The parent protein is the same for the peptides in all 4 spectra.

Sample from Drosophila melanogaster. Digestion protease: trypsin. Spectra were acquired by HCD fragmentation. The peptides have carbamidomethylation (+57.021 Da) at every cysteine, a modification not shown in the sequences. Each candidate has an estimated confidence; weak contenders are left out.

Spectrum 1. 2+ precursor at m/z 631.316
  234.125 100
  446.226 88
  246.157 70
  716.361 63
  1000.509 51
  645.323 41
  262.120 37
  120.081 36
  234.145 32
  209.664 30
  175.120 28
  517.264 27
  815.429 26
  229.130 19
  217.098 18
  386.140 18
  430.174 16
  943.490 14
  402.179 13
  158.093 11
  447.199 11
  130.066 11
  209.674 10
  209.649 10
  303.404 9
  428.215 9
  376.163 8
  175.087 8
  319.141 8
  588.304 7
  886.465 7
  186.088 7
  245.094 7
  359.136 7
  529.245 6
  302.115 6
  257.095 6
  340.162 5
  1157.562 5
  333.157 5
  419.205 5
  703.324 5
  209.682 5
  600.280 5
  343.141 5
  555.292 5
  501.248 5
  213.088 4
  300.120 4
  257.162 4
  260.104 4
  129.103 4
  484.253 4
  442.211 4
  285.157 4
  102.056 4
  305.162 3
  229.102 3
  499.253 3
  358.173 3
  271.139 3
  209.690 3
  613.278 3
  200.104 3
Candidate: NFGGAVAGAAPDSK (prob. 0.99)
Ions assigned:
  234.125 100 = a2
  446.226 88 = y4
  246.157 70 = none
  716.361 63 = y8
  1000.509 51 = y12
  645.323 41 = y7
  262.120 37 = b2
  120.081 36 = imm F
  234.145 32 = y2
  209.664 30 = none
  175.120 28 = none
  517.264 27 = y5
  815.429 26 = y9
  229.130 19 = none
  217.098 18 = none
  386.140 18 = none
  430.174 16 = b5-NH3
  943.490 14 = y11
  402.179 13 = none
  158.093 11 = none
  447.199 11 = b5
  130.066 11 = none
  209.674 10 = none
  209.649 10 = none
  303.404 9 = none
  428.215 9 = y4-H2O
  376.163 8 = b4
  175.087 8 = none
  319.141 8 = b3
  588.304 7 = y6
  886.465 7 = y10
  186.088 7 = int. GGA
  245.094 7 = b2-NH3
  359.136 7 = b4-NH3
  529.245 6 = b6-NH3
  302.115 6 = b3-NH3
  257.095 6 = none
  340.162 5 = none
  1157.562 5 = none
  333.157 5 = int. FGGA
  419.205 5 = a5
  703.324 5 = none
  209.682 5 = none
  600.280 5 = b7-NH3
  343.141 5 = none
  555.292 5 = none
  501.248 5 = none
  213.088 4 = int. PD
  300.120 4 = int. PDS
  257.162 4 = none
  260.104 4 = none
  129.103 4 = y1-H2O
  484.253 4 = none
  442.211 4 = none
  285.157 4 = int. GGAV
  102.056 4 = none
  305.162 3 = none
  229.102 3 = none
  499.253 3 = y5-H2O
  358.173 3 = none
  271.139 3 = int. AGAA
  209.690 3 = none
  613.278 3 = none
  200.104 3 = int. AGA

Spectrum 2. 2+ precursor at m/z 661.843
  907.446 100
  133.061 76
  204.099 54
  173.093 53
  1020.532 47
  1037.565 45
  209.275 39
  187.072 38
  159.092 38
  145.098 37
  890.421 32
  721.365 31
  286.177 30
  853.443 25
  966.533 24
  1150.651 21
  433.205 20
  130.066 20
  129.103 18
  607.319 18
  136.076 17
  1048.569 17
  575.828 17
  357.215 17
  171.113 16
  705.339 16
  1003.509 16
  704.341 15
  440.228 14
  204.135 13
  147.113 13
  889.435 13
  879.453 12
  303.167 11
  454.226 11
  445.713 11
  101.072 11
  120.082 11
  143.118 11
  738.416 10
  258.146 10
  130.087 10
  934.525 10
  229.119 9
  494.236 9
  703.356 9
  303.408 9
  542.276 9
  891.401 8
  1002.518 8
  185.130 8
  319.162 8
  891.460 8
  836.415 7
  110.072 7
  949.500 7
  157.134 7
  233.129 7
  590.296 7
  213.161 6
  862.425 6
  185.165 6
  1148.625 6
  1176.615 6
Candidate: QLHDINWIVAN (prob. 0.90)
Ions assigned:
  907.446 100 = b7
  133.061 76 = y1
  204.099 54 = y2
  173.093 53 = none
  1020.532 47 = b8
  1037.565 45 = none
  209.275 39 = none
  187.072 38 = y2-NH3
  159.092 38 = imm W
  145.098 37 = none
  890.421 32 = b7-NH3
  721.365 31 = b6
  286.177 30 = none
  853.443 25 = none
  966.533 24 = none
  1150.651 21 = none
  433.205 20 = none
  130.066 20 = none
  129.103 18 = none
  607.319 18 = b5
  136.076 17 = none
  1048.569 17 = none
  575.828 17 = none
  357.215 17 = none
  171.113 16 = int. VA
  705.339 16 = none
  1003.509 16 = b8-NH3
  704.341 15 = b6-NH3
  440.228 14 = none
  204.135 13 = none
  147.113 13 = none
  889.435 13 = b7-H2O
  879.453 12 = a7
  303.167 11 = y3
  454.226 11 = b7^2
  445.713 11 = b7-NH3^2
  101.072 11 = a1
  120.082 11 = none
  143.118 11 = int. VA-CO
  738.416 10 = none
  258.146 10 = none
  130.087 10 = none
  934.525 10 = none
  229.119 9 = int. DI
  494.236 9 = b4
  703.356 9 = b6-H2O
  303.408 9 = none
  542.276 9 = none
  891.401 8 = none
  1002.518 8 = b8-H2O
  185.130 8 = none
  319.162 8 = none
  891.460 8 = none
  836.415 7 = none
  110.072 7 = imm H
  949.500 7 = none
  157.134 7 = none
  233.129 7 = none
  590.296 7 = b5-NH3
  213.161 6 = int. IV
  862.425 6 = none
  185.165 6 = int. IV-CO
  1148.625 6 = none
  1176.615 6 = y10-H2O

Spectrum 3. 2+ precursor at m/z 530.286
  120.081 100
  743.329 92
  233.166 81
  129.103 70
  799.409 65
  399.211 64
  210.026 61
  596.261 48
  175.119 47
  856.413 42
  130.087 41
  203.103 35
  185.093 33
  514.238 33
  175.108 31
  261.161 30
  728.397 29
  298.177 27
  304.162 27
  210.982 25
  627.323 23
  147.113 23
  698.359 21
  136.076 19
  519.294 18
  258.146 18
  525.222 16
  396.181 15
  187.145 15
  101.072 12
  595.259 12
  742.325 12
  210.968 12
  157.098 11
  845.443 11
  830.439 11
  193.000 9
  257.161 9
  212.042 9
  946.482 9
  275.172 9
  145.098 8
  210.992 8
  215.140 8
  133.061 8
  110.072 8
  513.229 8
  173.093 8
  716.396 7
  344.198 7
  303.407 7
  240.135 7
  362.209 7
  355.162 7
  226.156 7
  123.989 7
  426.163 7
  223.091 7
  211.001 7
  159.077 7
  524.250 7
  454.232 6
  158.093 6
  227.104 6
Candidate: FLTALN[+0.9840]HSR (prob. 0.99)
Ions assigned:
  120.081 100 = imm F
  743.329 92 = none
  233.166 81 = a2
  129.103 70 = none
  799.409 65 = y7
  399.211 64 = y3
  210.026 61 = none
  596.261 48 = none
  175.119 47 = y1
  856.413 42 = none
  130.087 41 = none
  203.103 35 = none
  185.093 33 = none
  514.238 33 = y4
  175.108 31 = none
  261.161 30 = b2
  728.397 29 = none
  298.177 27 = none
  304.162 27 = none
  210.982 25 = none
  627.323 23 = y5
  147.113 23 = none
  698.359 21 = y6
  136.076 19 = none
  519.294 18 = none
  258.146 18 = none
  525.222 16 = none
  396.181 15 = none
  187.145 15 = none
  101.072 12 = none
  595.259 12 = none
  742.325 12 = none
  210.968 12 = none
  157.098 11 = none
  845.443 11 = none
  830.439 11 = none
  193.000 9 = none
  257.161 9 = none
  212.042 9 = none
  946.482 9 = none
  275.172 9 = none
  145.098 8 = none
  210.992 8 = none
  215.140 8 = none
  133.061 8 = none
  110.072 8 = imm H
  513.229 8 = none
  173.093 8 = none
  716.396 7 = none
  344.198 7 = b3-H2O
  303.407 7 = none
  240.135 7 = none
  362.209 7 = b3
  355.162 7 = none
  226.156 7 = none
  123.989 7 = none
  426.163 7 = none
  223.091 7 = none
  211.001 7 = none
  159.077 7 = none
  524.250 7 = none
  454.232 6 = none
  158.093 6 = y1-NH3
  227.104 6 = none

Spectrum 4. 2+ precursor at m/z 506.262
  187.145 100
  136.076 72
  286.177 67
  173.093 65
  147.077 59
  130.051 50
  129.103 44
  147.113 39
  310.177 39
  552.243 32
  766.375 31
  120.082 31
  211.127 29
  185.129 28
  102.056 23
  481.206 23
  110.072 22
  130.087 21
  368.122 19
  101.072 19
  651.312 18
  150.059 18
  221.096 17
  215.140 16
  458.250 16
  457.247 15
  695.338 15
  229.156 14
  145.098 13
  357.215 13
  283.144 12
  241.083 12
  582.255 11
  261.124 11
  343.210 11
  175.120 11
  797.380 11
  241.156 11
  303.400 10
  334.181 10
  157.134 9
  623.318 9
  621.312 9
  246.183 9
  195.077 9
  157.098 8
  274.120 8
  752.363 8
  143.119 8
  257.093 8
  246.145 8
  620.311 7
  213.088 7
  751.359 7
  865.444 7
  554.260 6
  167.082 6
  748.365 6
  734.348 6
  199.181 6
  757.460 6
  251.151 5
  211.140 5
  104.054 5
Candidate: TIDDHLAVQ (prob. 0.98)
Ions assigned:
  187.145 100 = a2
  136.076 72 = none
  286.177 67 = none
  173.093 65 = none
  147.077 59 = y1
  130.051 50 = y1-NH3
  129.103 44 = none
  147.113 39 = none
  310.177 39 = none
  552.243 32 = none
  766.375 31 = b7
  120.082 31 = none
  211.127 29 = none
  185.129 28 = none
  102.056 23 = none
  481.206 23 = int. IDDH
  110.072 22 = imm H
  130.087 21 = none
  368.122 19 = int. DDH
  101.072 19 = imm Q
  651.312 18 = none
  150.059 18 = none
  221.096 17 = none
  215.140 16 = b2
  458.250 16 = none
  457.247 15 = none
  695.338 15 = b6
  229.156 14 = none
  145.098 13 = none
  357.215 13 = none
  283.144 12 = none
  241.083 12 = none
  582.255 11 = b5
  261.124 11 = none
  343.210 11 = none
  175.120 11 = none
  797.380 11 = y7
  241.156 11 = none
  303.400 10 = none
  334.181 10 = none
  157.134 9 = none
  623.318 9 = none
  621.312 9 = none
  246.183 9 = none
  195.077 9 = none
  157.098 8 = none
  274.120 8 = none
  752.363 8 = none
  143.119 8 = none
  257.093 8 = none
  246.145 8 = y2
  620.311 7 = none
  213.088 7 = none
  751.359 7 = none
  865.444 7 = b8
  554.260 6 = a5
  167.082 6 = none
  748.365 6 = b7-H2O
  734.348 6 = none
  199.181 6 = none
  757.460 6 = none
  251.151 5 = none
  211.140 5 = none
  104.054 5 = none

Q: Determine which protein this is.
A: 2-oxoglutarate dehydrogenase, mitochondrial (Ogdh1, A8JNU6).

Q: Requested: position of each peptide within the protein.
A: NFGGAVAGAAPDSK (109-122), TIDDHLAVQ (123-131), QLHDINWIVAN (813-823), FLTALNHSR (965-973).

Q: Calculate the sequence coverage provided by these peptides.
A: The peptides cover 43 of the 1105 residues, i.e. 4%.